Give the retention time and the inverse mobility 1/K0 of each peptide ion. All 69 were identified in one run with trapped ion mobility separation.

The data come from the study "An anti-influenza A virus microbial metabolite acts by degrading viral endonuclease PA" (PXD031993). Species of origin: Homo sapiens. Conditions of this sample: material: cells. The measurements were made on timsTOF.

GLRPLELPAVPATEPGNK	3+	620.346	51.0	0.805
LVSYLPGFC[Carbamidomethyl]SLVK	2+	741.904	73.9	1.046
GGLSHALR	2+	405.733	8.6	0.799
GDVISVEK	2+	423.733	17.4	0.775
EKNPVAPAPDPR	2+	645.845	11.1	0.943
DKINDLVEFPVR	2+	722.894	54.2	1.005
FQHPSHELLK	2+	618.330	11.9	0.967
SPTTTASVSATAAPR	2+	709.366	15.4	0.992
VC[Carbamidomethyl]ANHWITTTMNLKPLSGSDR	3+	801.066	50.8	1.021
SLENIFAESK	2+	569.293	47.5	0.909
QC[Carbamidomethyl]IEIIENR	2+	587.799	30.2	0.925
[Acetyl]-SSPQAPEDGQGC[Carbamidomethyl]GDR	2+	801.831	11.3	1.040
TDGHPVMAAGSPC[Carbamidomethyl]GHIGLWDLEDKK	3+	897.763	45.4	1.004
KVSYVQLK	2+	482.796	15.4	0.862
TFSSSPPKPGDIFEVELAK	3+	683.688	60.2	0.892
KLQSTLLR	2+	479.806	16.8	0.857
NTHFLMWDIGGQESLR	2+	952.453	65.2	1.157
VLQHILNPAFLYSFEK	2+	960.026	73.9	1.201
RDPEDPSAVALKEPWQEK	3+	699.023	35.1	0.982
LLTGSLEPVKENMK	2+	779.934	35.0	1.114
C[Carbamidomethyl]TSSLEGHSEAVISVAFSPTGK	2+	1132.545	51.1	1.282
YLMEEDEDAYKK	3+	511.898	21.9	0.799
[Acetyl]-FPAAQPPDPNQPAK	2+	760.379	33.0	1.006
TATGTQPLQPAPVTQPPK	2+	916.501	29.2	1.125
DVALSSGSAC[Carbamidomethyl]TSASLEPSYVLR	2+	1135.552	57.6	1.277
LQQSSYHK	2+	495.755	6.7	0.857
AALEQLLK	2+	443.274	43.9	0.800
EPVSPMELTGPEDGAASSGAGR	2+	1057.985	42.9	1.194
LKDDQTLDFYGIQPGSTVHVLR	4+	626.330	57.1	0.911
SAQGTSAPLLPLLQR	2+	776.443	66.9	1.049
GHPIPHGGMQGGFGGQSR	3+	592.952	13.0	0.802
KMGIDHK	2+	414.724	5.0	0.796
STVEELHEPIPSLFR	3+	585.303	58.7	0.822
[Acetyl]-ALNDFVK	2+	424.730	11.1	0.834
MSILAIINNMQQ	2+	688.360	86.6	0.977
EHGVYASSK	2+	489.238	6.8	0.828
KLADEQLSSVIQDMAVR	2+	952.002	62.8	1.170
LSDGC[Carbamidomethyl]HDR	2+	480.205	2.1	0.823
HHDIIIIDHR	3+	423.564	16.0	0.760
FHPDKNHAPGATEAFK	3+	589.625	11.2	0.857
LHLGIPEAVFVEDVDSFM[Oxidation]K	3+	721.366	79.1	0.908
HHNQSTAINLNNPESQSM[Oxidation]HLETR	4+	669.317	18.8	0.933
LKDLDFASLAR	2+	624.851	47.5	0.947
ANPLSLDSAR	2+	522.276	28.6	0.874
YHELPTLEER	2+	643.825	26.3	0.944
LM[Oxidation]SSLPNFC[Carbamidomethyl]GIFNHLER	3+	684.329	73.3	0.892
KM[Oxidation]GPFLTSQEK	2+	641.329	20.7	0.959
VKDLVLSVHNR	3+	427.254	17.8	0.781
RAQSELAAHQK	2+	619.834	6.5	0.928
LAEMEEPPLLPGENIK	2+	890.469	59.5	1.114
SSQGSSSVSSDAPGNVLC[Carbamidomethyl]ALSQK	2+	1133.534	53.8	1.267
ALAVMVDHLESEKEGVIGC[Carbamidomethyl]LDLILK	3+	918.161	81.3	1.074
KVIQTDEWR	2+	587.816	17.3	0.920
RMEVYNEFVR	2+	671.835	34.7	0.977
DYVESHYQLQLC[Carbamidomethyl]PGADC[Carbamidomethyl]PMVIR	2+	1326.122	61.4	1.342
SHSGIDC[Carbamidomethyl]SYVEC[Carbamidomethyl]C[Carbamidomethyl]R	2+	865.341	18.0	1.072
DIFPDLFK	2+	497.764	78.5	0.835
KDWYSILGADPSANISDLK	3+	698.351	67.6	0.885
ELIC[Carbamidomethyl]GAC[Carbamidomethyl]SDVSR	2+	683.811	23.1	0.984
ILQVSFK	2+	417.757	39.1	0.759
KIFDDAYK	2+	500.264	18.1	0.861
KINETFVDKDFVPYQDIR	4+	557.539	49.1	0.865
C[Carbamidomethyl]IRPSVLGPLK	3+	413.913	34.2	0.777
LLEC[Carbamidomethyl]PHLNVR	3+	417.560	31.0	0.785
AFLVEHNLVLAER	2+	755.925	49.0	1.074
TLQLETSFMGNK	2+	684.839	50.2	0.983
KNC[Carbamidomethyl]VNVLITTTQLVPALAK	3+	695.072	69.2	0.971
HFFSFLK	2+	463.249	49.8	0.860
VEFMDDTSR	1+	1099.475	25.8	1.229